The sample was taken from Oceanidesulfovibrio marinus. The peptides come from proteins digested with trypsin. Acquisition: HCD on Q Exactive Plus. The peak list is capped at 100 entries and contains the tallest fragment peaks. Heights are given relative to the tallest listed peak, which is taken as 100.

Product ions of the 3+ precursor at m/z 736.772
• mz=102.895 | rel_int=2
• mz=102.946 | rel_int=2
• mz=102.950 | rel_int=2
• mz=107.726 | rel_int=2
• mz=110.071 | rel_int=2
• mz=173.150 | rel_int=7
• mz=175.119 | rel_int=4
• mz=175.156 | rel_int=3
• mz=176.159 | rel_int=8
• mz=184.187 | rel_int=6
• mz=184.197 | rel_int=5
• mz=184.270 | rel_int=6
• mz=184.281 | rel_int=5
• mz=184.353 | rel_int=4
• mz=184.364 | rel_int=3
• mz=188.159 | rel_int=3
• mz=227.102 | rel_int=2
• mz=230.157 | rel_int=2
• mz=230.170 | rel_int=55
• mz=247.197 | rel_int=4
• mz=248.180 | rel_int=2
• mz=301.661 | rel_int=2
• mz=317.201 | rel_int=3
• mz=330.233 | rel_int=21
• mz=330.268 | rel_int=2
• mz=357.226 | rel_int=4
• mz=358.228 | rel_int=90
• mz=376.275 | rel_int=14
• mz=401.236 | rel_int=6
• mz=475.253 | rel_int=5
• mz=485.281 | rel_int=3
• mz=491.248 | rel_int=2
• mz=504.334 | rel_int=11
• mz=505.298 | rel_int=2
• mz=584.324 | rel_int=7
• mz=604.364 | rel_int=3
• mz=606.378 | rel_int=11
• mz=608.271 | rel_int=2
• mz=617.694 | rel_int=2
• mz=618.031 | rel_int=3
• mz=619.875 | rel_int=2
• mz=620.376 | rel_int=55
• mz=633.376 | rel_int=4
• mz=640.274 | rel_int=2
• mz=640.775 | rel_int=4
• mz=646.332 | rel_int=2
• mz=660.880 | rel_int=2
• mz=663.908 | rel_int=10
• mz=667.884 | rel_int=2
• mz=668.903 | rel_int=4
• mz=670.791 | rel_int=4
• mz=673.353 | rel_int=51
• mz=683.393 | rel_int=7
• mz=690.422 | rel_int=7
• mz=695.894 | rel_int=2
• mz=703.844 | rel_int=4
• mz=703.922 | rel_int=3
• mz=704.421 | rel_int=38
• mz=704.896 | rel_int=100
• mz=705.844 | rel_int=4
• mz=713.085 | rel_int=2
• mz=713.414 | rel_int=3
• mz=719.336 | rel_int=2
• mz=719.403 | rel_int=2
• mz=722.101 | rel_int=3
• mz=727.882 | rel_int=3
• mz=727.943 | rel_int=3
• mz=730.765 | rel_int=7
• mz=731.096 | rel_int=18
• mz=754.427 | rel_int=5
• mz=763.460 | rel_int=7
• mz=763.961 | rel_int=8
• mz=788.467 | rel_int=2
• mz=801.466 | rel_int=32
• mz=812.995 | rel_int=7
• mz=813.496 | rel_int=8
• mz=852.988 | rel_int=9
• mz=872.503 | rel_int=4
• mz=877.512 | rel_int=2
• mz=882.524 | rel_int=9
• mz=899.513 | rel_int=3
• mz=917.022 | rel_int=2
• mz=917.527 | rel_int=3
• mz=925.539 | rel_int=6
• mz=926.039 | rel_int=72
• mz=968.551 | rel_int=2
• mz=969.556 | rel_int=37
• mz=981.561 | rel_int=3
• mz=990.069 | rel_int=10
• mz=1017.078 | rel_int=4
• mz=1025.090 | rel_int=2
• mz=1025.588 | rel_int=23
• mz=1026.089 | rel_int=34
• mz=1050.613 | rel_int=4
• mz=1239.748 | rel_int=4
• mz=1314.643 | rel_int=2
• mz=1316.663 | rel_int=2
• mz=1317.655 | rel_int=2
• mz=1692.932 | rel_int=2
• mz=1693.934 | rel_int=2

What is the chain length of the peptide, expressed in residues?
The peptide is 14 residues long.

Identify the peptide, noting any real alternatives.
[TMT6plex]-QPEVAQK[TMT6plex]PAPAEQK[TMT6plex] (99%)

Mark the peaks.
358.23,b1+
926.04,y13++
620.38,b7++
230.17,cleaved tag
704.42,y4+
969.56,y7+
801.47,y5+
330.23,a1+
731.10,prec-NH3+++
376.28,y1+
504.33,y2+
663.91,y8++
882.52,internal PEVAQK[TMT6plex]
852.99,b12++
763.96,y10++ 13C
813.50,y11++ 13C
730.77,prec-H2O+++
584.32,b3+
683.39,b4+
813.00,y11++
763.46,y10++
401.24,y5++
754.43,b5+
1239.75,b7+
668.90,b8++
872.50,y6+
633.38,y3+
917.53,y13-NH3++
618.03,y13+++ 13C
727.94,y9++
485.28,y7++
917.02,b13++
788.47,b11++
617.69,y13+++
227.10,internal PE
877.51,y12++